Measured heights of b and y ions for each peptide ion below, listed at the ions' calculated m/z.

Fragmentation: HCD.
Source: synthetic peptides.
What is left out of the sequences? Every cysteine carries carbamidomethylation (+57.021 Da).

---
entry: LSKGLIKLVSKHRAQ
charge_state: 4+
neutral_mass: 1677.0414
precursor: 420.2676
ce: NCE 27
mass_to_charge: [147.08, 201.12, 256.14, 313.52, 320.19, 356.22, 363.70, 370.76, 374.21, 386.24, 393.92, 413.24, 450.62, 469.78, 493.32, 499.32, 511.27, 522.33, 533.83, 584.39, 590.37, 612.41, 639.37, 646.91, 675.42, 726.40, 825.47, 938.55]
ab: [47, 62, 250, 16, 31, 47, 78, 16, 78, 31, 16, 125, 94, 281, 312, 109, 250, 999, 203, 31, 62, 47, 31, 31, 390, 78, 31, 16]
assignment: ["y1+", "b2+", "y4++", "y8+++", "y5++", "y9+++", "y6++", "b7++", "y3+", "b4+", "y10+++", "y7++", "y12+++", "y8++", "y13+++", "b5+", "y4+", "y14+++", "y9++", "b11++", "y10++", "b6+", "y5+", "y11++", "y12++", "y6+", "y7+", "y8+"]

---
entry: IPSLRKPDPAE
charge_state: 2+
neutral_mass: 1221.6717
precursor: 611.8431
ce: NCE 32
mass_to_charge: [148.06, 211.14, 219.10, 298.18, 316.15, 454.27, 502.80, 506.77, 528.23, 538.32, 555.30, 567.36, 656.33, 695.46, 812.43, 907.54, 925.51, 1012.54, 1109.59]
ab: [40, 40, 30, 10, 340, 50, 10, 30, 20, 70, 999, 20, 10, 40, 30, 330, 30, 180, 160]
assignment: ["y1+", "b2+", "y2+", "b3+", "y3+", "b8++", "b9++", "y9++", "y5+", "b10++", "y10++", "b5+", "y6+", "b6+", "y7+", "b8+", "y8+", "y9+", "y10+"]

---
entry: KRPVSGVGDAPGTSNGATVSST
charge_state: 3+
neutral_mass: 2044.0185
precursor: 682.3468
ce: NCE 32
mass_to_charge: [120.07, 207.10, 285.20, 294.13, 362.73, 448.75, 481.32, 484.27, 494.25, 561.31, 611.83, 625.38, 655.35, 712.37, 724.45, 740.88, 776.40, 826.92, 876.46, 896.49, 919.97, 963.49, 967.53]
ab: [963, 855, 108, 229, 120, 554, 84, 493, 265, 132, 144, 72, 180, 265, 169, 493, 879, 999, 518, 638, 313, 120, 831]
assignment: ["y1+", "y2+", "b2+", "y3+", "b7++", "b9++", "b4+", "b10++", "y5+", "b12++", "b13++", "b6+", "b14++", "b15++", "b7+", "b16++", "b17++", "b18++", "b19++", "b9+", "b20++", "b21++", "b10+"]

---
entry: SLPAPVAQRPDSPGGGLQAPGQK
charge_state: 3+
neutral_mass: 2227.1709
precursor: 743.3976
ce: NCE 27
mass_to_charge: [201.12, 298.18, 369.21, 429.25, 500.28, 505.27, 548.79, 628.34, 654.83, 732.88, 744.38, 796.91, 800.93, 832.43, 881.96, 912.49, 930.49, 966.01, 1014.53, 1096.57]
ab: [121, 71, 50, 91, 30, 30, 10, 20, 10, 30, 182, 50, 10, 192, 71, 10, 999, 131, 545, 50]
assignment: ["b2+", "b3+", "b4+", "y4+", "y5+", "y11++", "y12++", "y6+", "y14++", "y15++", "b16++", "y16++", "b17++", "y17++", "y18++", "y10+", "y19++", "y20++", "y21++", "y12+"]

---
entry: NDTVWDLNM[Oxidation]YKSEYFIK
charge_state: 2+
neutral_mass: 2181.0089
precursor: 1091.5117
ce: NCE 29
mass_to_charge: [147.11, 230.08, 260.20, 331.12, 407.27, 430.19, 570.33, 616.27, 699.37, 726.37, 731.30, 783.88, 786.40, 806.85, 844.38, 876.92, 888.38, 914.50, 926.45, 976.98, 1034.49, 1077.56, 1105.46, 1224.60, 1338.64, 1451.72, 1566.75, 1612.69, 1752.83, 1922.83]
ab: [482, 896, 603, 999, 534, 586, 344, 327, 121, 138, 224, 207, 551, 155, 172, 706, 155, 413, 276, 413, 103, 362, 121, 293, 586, 482, 689, 172, 672, 121]
assignment: ["y1+", "b2+", "y2+", "b3+", "y3+", "b4+", "y4+", "b5+", "y5+", "y11++", "b6+", "y12++", "y6+", "b13++", "b7+", "y13++", "b14++", "y7+", "y14++", "y15++", "y16++", "y8+", "b9+", "y9+", "y10+", "y11+", "y12+", "b13+", "y13+", "b15+"]

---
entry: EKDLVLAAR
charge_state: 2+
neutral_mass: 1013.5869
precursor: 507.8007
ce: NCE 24
mass_to_charge: [175.12, 246.16, 258.14, 317.19, 373.17, 430.28, 443.28, 486.26, 529.35, 585.32, 642.43, 698.41, 757.46, 769.45]
ab: [47, 78, 78, 250, 140, 765, 203, 78, 515, 94, 297, 31, 999, 16]
assignment: ["y1+", "y2+", "b2+", "y3+", "b3+", "y4+", "y8++", "b4+", "y5+", "b5+", "y6+", "b6+", "y7+", "b7+"]

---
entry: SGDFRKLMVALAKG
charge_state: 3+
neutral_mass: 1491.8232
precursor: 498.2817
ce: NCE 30
mass_to_charge: [145.06, 204.13, 260.09, 275.17, 345.20, 346.18, 388.26, 402.72, 459.29, 468.24, 517.78, 553.29, 558.36, 563.26, 609.84, 617.38, 645.36, 674.89, 689.40, 691.35, 703.40, 709.40, 804.44, 935.48]
ab: [340, 699, 310, 490, 90, 80, 350, 569, 999, 420, 210, 350, 649, 100, 300, 340, 240, 240, 360, 460, 320, 80, 240, 100]
assignment: ["b2+", "y2+", "b3+", "y3+", "y7++", "b6++", "y4+", "b7++", "y5+", "b8++", "b9++", "b10++", "y6+", "b5+", "b11++", "y11++", "b12++", "y12++", "y7+", "b6+", "y13++", "b13++", "b7+", "b8+"]

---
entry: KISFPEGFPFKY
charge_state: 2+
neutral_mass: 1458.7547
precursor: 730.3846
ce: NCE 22
mass_to_charge: [182.08, 242.19, 310.18, 329.22, 457.24, 476.29, 492.74, 502.27, 554.30, 573.34, 575.80, 639.85, 666.34, 701.37, 702.38, 758.39, 759.40, 887.43, 906.47, 984.48, 1003.52, 1131.55, 1150.59, 1218.58, 1278.69, 1331.67]
ab: [92, 315, 444, 148, 55, 592, 19, 92, 795, 37, 37, 648, 74, 55, 240, 240, 111, 37, 999, 795, 74, 167, 869, 999, 37, 388]
assignment: ["y1+", "b2+", "y2+", "b3+", "y3+", "b4+", "y8++", "b9++", "y4+", "b5+", "b10++", "b11++", "y11++", "y5+", "b6+", "y6+", "b7+", "y7+", "b8+", "y8+", "b9+", "y9+", "b10+", "y10+", "b11+", "y11+"]

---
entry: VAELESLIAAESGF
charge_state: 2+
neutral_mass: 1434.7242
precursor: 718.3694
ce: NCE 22
mass_to_charge: [166.09, 171.11, 223.11, 300.16, 310.14, 413.24, 439.18, 510.22, 581.26, 629.31, 694.34, 742.40, 807.42, 855.48, 894.46, 926.52, 997.56, 1126.60]
ab: [589, 70, 380, 100, 539, 80, 260, 290, 999, 110, 310, 310, 70, 519, 90, 260, 260, 170]
assignment: ["y1+", "b2+", "y2+", "b3+", "y3+", "b4+", "y4+", "y5+", "y6+", "b6+", "y7+", "b7+", "y8+", "b8+", "y9+", "b9+", "b10+", "b11+"]

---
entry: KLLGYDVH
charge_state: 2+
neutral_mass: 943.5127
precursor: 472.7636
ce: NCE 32
mass_to_charge: [156.08, 242.19, 255.15, 355.27, 370.17, 412.29, 533.24, 575.36, 590.26, 690.38, 703.34, 789.45, 816.43]
ab: [999, 90, 440, 60, 120, 20, 60, 20, 290, 150, 529, 50, 230]
assignment: ["y1+", "b2+", "y2+", "b3+", "y3+", "b4+", "y4+", "b5+", "y5+", "b6+", "y6+", "b7+", "y7+"]

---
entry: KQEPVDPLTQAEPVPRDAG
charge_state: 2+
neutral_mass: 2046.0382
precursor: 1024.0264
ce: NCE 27
mass_to_charge: [257.16, 386.20, 515.26, 582.32, 675.85, 697.35, 711.38, 733.37, 831.43, 840.42, 893.48, 895.95, 907.49, 911.46, 950.99, 959.98, 986.51, 1008.54, 1039.52, 1136.59, 1140.56, 1207.63, 1336.67, 1350.70, 1465.73, 1532.80, 1661.85]
ab: [60, 320, 220, 80, 30, 999, 280, 10, 170, 70, 30, 90, 40, 60, 180, 100, 30, 40, 60, 30, 70, 20, 70, 679, 40, 20, 20]
assignment: ["b2+", "b3+", "y5+", "b5+", "y13++", "b6+", "y7+", "y14++", "y16++", "y8+", "b16++", "y17++", "b8+", "y9+", "b17++", "y18++", "b18++", "b9+", "y10+", "b10+", "y11+", "b11+", "b12+", "y13+", "y14+", "b14+", "y16+"]

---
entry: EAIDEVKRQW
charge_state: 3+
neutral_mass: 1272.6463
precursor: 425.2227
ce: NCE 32
mass_to_charge: [201.09, 205.10, 309.18, 333.16, 358.71, 423.24, 480.75, 489.26, 537.29, 572.81, 617.35, 716.42, 845.46, 960.49]
ab: [20, 100, 40, 10, 260, 130, 999, 230, 270, 40, 430, 250, 90, 140]
assignment: ["b2+", "y1+", "y4++", "y2+", "y5++", "y6++", "y7++", "y3+", "y8++", "y9++", "y4+", "y5+", "y6+", "y7+"]

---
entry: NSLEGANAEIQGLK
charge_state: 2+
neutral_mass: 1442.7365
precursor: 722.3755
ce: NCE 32
mass_to_charge: [147.11, 202.08, 260.20, 315.17, 317.22, 444.21, 445.28, 558.36, 687.40, 758.44, 872.48, 943.52, 1000.54, 1129.58, 1242.67]
ab: [90, 430, 30, 460, 190, 50, 280, 290, 210, 220, 380, 190, 999, 689, 160]
assignment: ["y1+", "b2+", "y2+", "b3+", "y3+", "b4+", "y4+", "y5+", "y6+", "y7+", "y8+", "y9+", "y10+", "y11+", "y12+"]

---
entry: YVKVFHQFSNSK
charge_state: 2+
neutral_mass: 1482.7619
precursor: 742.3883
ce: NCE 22
mass_to_charge: [147.11, 234.14, 263.14, 348.19, 391.23, 435.22, 490.30, 582.29, 611.32, 637.37, 660.86, 669.34, 710.35, 774.43, 847.41, 902.49, 994.47, 1049.56, 1093.54, 1221.64, 1250.63]
ab: [60, 70, 90, 60, 110, 110, 300, 90, 999, 160, 120, 160, 200, 120, 330, 100, 569, 80, 400, 150, 110]
assignment: ["y1+", "y2+", "b2+", "y3+", "b3+", "y4+", "b4+", "y5+", "y10++", "b5+", "y11++", "b11++", "y6+", "b6+", "y7+", "b7+", "y8+", "b8+", "y9+", "y10+", "b10+"]